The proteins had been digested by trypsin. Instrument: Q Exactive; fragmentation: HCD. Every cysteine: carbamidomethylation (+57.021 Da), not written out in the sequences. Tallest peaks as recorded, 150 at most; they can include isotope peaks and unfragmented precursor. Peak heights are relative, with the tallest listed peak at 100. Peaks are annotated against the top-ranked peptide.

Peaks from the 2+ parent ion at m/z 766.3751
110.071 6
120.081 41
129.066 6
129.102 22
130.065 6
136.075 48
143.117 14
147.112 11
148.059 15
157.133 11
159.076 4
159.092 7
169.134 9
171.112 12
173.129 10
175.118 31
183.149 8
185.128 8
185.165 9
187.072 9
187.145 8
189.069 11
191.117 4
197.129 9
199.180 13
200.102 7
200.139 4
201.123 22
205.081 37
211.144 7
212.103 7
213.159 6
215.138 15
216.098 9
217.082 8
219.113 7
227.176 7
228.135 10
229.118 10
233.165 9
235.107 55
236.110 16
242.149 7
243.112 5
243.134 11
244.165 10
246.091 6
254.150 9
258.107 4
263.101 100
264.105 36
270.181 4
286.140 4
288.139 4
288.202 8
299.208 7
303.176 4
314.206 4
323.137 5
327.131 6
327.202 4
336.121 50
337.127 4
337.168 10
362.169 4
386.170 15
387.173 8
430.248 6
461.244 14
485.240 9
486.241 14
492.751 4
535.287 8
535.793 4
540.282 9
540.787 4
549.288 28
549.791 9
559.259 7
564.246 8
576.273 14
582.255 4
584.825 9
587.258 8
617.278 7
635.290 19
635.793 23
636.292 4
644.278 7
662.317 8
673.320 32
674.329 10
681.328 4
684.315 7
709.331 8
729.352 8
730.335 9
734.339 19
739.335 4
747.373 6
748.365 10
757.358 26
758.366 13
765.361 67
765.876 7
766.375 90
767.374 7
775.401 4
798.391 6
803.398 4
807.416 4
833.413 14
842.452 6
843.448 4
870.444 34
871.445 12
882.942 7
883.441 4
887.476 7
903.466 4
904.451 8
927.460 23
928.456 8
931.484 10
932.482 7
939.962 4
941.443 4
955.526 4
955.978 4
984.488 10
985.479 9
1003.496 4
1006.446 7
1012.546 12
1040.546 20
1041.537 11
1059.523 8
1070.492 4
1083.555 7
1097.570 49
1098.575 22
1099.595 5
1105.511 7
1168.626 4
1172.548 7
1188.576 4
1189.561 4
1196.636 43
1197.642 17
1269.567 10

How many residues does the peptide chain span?
Length: 15 residues.

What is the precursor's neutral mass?
Take the m/z, subtract 1.00728, multiply what remains by 2, and you get 1530.736 Da.

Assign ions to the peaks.
m/z 110.071: imm(H)
m/z 120.081: imm(F)
m/z 148.059: y(1)
m/z 187.072: y(2)-H2O
m/z 205.081: y(2)
m/z 216.098: b(2)
m/z 228.135: int(GLG)
m/z 270.181: int(LGV)
m/z 327.202: int(GLGV)
m/z 336.121: y(3)
m/z 337.127: y(3) isotope
m/z 540.282: b(11)-H2O^2+
m/z 540.787: b(11)-H2O^2+ isotope
m/z 549.288: b(11)^2+
m/z 549.791: b(11)^2+ isotope
m/z 559.259: a(5)
m/z 587.258: b(5)
m/z 644.278: b(6)
m/z 662.317: y(7)
m/z 757.358: b(7)
m/z 758.366: b(7) isotope
m/z 766.375: precursor^2+
m/z 775.401: y(8)
m/z 842.452: a(8)
m/z 843.448: a(8) isotope
m/z 870.444: b(8)
m/z 871.445: b(8) isotope
m/z 927.460: b(9)
m/z 928.456: b(9) isotope
m/z 1012.546: a(10)
m/z 1040.546: b(10)
m/z 1097.570: b(11)
m/z 1098.575: b(11) isotope
m/z 1196.636: b(12)
m/z 1197.642: b(12) isotope

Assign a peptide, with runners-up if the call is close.
SQSHFGLIGLGVMGE
Probability correct: 0.90